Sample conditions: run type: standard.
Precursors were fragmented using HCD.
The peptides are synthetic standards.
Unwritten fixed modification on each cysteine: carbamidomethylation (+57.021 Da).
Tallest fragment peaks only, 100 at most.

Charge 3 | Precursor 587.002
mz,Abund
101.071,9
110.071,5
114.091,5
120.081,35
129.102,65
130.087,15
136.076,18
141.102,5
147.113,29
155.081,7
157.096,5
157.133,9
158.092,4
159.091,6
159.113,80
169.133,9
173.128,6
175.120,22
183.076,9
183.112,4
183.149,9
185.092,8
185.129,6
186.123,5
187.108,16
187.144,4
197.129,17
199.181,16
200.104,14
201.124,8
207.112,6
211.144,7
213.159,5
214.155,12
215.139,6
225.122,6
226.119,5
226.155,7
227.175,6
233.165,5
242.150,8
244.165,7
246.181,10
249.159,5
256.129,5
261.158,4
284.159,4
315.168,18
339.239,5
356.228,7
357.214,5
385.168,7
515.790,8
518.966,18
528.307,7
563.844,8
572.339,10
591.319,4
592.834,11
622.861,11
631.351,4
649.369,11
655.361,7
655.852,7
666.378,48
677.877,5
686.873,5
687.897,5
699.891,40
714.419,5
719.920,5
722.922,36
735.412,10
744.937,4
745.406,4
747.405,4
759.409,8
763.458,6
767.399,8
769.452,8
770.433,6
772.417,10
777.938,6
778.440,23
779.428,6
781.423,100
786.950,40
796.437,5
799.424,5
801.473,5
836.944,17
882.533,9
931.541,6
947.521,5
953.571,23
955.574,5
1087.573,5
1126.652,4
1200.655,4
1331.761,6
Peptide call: SVQISTLMRQLQQVK
Posterior probability: 99%
Explained intensity: 37%
Bonds covered: 8 of 14
Neutral mass: 1757.984 Da
Identified fragments: y1+ 147.113, y2+ 246.181, y8++ 515.790, y9++ 572.339, y10++ 622.861, y11+ 1331.761, y11++ 666.378, y12++ 722.922, y13++ 786.950, b2+ 187.108, b3+ 315.168, y1-H2O+ 129.102, y1-NH3+ 130.087, y3-H2O+ 356.228, y3-NH3+ 357.214, y9-NH3+ 1126.652, y13-H2O++ 777.938, y13-NH3++ 778.440, a2+ 159.113, immonium Q 101.071